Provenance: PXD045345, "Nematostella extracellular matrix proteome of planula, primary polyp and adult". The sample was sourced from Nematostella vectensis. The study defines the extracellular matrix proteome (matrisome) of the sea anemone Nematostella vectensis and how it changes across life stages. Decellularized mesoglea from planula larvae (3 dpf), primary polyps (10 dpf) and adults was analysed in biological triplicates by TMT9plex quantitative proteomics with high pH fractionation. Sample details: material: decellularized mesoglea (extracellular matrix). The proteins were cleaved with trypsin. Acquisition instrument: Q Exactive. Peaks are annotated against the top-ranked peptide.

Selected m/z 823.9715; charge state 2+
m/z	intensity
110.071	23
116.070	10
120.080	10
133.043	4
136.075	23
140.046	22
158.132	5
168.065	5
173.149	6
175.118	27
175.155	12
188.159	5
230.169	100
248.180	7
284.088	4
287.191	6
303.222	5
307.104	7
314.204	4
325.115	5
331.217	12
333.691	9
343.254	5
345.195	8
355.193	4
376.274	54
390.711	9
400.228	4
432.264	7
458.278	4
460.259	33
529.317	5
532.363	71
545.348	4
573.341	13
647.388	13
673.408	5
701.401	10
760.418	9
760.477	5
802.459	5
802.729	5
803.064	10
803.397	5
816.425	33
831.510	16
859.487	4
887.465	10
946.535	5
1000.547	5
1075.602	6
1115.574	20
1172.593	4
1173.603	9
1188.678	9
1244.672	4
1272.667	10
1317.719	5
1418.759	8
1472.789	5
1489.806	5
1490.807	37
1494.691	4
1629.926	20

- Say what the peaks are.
  y1 376.274; y3 532.363; y4 647.388; y5 760.477; y6 831.510; y7 946.535; b1 331.217; b2 460.259; b3 573.341; b4 701.401; b5 816.425; b6 887.465; b7 1000.547; b8 1115.574; b9 1172.593; a1 303.222; a2 432.264; a3 545.348; a4 673.408; tag ion 230.169

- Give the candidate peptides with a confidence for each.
  (tmt)-TELQDALDGVK(tmt) (0.99)

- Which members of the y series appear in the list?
  y1, y3, y4, y5, y6 and y7.